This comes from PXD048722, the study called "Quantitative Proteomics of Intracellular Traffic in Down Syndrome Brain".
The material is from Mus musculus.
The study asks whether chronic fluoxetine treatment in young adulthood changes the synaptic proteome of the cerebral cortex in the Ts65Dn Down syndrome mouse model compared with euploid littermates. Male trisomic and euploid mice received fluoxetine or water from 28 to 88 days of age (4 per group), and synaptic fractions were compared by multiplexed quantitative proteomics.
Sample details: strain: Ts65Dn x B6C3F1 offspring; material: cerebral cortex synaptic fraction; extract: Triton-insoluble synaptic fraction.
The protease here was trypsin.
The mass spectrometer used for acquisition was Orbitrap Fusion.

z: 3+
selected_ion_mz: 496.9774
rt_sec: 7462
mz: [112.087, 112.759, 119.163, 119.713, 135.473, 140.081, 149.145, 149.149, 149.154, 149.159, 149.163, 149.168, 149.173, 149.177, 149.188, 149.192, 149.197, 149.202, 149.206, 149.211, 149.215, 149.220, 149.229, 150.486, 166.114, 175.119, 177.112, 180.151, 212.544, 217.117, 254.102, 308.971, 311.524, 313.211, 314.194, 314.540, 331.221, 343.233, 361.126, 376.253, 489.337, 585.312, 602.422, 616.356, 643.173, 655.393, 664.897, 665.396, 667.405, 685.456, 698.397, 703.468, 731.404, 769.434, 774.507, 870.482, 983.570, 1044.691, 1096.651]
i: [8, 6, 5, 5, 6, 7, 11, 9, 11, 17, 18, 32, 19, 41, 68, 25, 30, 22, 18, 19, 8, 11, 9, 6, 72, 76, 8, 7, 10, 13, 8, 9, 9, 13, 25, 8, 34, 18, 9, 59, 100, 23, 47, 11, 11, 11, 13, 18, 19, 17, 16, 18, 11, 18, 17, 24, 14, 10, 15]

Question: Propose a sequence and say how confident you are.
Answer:
- (+304.21)-AIITALGVDRR: almost certain

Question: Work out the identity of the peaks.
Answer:
* 112.09 = imm. R-NH3
* 166.11 = y2++
* 175.12 = y1
* 313.21 = y2-H2O
* 314.19 = y2-NH3
* 331.22 = y2
* 376.25 = b1
* 489.34 = b2
* 585.31 = y5-NH3
* 602.42 = b3
* 685.46 = b4-H2O
* 698.40 = y6-NH3
* 703.47 = b4
* 769.43 = y7-NH3
* 774.51 = b5
* 870.48 = y8-NH3
* 983.57 = y9-NH3
* 1096.65 = y10-NH3

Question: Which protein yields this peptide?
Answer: Stalled ribosome sensor GCN1 (Gcn1, E9PVA8), residues 1872 to 1882.